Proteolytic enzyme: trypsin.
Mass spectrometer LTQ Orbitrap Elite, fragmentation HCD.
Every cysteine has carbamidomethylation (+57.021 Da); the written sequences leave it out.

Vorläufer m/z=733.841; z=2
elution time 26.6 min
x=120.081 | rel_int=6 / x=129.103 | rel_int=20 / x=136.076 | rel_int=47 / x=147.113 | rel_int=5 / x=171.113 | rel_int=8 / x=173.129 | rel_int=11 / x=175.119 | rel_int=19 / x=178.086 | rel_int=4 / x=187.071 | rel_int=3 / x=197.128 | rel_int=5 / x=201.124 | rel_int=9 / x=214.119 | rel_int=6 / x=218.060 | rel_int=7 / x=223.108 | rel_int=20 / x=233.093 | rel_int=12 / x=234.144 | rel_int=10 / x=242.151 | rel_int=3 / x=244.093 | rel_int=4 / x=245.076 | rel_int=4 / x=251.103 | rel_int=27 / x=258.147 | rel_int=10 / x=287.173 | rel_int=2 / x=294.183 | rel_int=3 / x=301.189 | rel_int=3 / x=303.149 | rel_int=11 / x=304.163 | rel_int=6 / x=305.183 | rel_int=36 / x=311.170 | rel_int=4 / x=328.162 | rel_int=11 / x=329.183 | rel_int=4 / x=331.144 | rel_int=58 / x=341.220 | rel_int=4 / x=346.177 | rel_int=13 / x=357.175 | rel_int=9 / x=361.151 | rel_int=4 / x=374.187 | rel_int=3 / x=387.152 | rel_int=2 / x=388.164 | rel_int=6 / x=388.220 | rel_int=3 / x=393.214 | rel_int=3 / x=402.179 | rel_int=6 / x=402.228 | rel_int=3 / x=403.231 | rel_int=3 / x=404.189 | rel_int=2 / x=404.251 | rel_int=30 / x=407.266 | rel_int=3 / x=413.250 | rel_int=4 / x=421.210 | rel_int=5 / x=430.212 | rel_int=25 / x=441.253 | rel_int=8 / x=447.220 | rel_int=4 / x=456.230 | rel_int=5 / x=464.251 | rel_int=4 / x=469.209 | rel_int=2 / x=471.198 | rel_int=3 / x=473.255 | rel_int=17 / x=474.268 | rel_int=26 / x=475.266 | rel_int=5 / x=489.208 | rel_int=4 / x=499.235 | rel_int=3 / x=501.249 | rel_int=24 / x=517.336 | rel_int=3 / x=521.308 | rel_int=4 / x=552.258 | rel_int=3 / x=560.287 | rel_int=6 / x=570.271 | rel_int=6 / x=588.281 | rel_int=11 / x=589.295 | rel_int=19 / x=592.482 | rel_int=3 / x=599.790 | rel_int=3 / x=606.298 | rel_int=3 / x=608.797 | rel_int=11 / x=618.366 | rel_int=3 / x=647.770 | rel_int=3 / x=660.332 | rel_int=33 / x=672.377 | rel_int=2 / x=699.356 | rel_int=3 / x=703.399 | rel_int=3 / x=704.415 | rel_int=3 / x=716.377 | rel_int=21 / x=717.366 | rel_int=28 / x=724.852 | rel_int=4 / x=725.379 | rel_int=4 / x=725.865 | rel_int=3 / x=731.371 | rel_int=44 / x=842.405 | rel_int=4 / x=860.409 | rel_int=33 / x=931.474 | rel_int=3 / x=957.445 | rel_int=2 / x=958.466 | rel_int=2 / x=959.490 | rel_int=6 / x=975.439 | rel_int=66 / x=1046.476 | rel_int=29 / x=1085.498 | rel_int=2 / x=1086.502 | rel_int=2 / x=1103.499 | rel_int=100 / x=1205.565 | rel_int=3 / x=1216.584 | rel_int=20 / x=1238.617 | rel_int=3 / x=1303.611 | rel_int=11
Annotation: 175.119 (y1 +R), 304.163 (y2 +E), 403.231 (y3 +V), 474.268 (y4 +A), 589.295 (y5 +D), 660.332 (y6 +A), 731.371 (y7 +A), 860.409 (y8 +E), 975.439 (y9 +D), 1046.476 (y10 +A), 1103.499 (y11 +G), 552.258 (y11++), 1216.584 (y12 +L), 608.797 (y12++), 1303.611 (y13 +S), 251.103 (b2 +YS), 421.210 (b4 +LG), 842.405 (y8-H2O), 1085.498 (y11-H2O), 599.790 (y12-H2O++), 233.093 (b2-H2O), 346.177 (b3-H2O), 223.108 (a2), 393.214 (a4), 171.113 (int(LG)), 173.129 (int(SL-CO)), 187.071 (int(AD)), 201.124 (int(SL)), 242.151 (int(LGA)), 244.093 (int(GAD)), 245.076 (int(DE)), 258.147 (int(SLG)), 329.183 (int(SLGA)), 357.175 (int(LGAD)), 387.152 (int(ADEA)), 136.076 (imm. Y), 1086.502 (y11-H2O isotope)
Proposed peptides:
  YSLGADEAADAVER - 99%
Modifications: none | Formula: C61H95N17O25 | Monoisotopic mass: 1465.6685 Da | Measured neutral mass: 1465.667 Da | Stretches of unproven order: none